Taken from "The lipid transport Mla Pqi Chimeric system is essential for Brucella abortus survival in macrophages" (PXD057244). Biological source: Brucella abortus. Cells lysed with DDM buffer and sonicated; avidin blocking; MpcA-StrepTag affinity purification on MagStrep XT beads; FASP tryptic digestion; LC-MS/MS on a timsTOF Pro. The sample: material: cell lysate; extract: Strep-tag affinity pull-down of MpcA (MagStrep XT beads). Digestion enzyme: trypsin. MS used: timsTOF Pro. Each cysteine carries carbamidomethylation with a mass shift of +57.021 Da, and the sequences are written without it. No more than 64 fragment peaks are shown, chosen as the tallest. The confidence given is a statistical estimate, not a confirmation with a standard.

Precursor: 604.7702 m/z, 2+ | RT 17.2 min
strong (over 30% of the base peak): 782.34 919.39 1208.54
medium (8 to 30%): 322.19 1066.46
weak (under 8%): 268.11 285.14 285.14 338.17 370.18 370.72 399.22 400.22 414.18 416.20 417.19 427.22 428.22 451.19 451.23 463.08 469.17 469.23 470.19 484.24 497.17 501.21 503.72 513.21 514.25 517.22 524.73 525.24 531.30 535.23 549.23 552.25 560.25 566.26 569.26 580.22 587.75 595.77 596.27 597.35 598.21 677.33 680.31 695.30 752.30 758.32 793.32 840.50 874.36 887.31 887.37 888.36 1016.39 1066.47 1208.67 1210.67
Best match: AAFHSEDEFR
Confidence: 99%
Elemental formula: C53H73N15O18
Monoisotopic mass: 1207.5258 Da
Matched intensity: 76%
Bond coverage: 8 of 9
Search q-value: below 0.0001
Organism: Brucella abortus
Measured neutral mass: 1207.526 Da
Peak annotations:
- 322.19: y2
- 451.23: y3
- 566.26: y4
- 695.30: y5
- 782.34: y6
- 919.39: y7
- 1066.46: y8
- 569.26: y9^2
- 427.22: b4
- 514.25: b5
- 758.32: b7
- 887.37: b8
- 549.23: y4-17
- 451.19: y7-18^2
- 524.73: y8-18^2
- 560.25: y9-18^2
- 595.77: parent-18^2
- 596.27: parent-17^2
- 1208.54: parent
- 285.14: int(FH)
- 469.17: int(HSED)